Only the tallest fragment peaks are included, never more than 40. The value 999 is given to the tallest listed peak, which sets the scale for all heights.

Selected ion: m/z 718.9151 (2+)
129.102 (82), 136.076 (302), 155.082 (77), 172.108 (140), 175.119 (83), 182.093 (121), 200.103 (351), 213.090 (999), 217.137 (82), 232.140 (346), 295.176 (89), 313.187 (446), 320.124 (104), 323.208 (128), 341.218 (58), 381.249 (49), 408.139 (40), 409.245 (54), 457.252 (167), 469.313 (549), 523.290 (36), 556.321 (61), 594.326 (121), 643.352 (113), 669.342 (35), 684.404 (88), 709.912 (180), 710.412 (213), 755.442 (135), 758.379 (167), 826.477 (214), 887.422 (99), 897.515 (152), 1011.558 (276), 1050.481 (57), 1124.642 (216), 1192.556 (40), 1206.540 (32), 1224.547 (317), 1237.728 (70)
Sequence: QAIINAAASQPPKK, 99%
Mods: none | Monoisotopic mass: 1435.8147 Da | Mass error: +0.7 ppm | Precursor neutral mass: 1435.816 Da | Order not fixed by the main ion series: Q1-A2, S9-Q10, P11-K14
Explained peaks: 129.102 y1-H2O, 172.108 a2, 182.093 b2-H2O, 200.103 b2, 295.176 b3-H2O, 313.187 b3, 323.208 PPK internal, 341.218 IIN internal, 409.245 b4-NH3, 469.313 y4, 523.290 b5-NH3, 594.326 b6-NH3, 684.404 y6, 709.912 parent-H2O 2+, 710.412 parent-H2O 2+ isotope, 755.442 y7, 826.477 y8, 897.515 y9, 1011.558 y10, 1124.642 y11, 1237.728 y12

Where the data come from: Sample origin: Mus musculus. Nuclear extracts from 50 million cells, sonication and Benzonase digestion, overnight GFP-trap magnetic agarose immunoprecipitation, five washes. The sample: material: nuclear extract; extract: GFP-trap immunoprecipitate. Digestion was done with trypsin. Acquisition details: instrument Q Exactive HF-X, fragmentation HCD.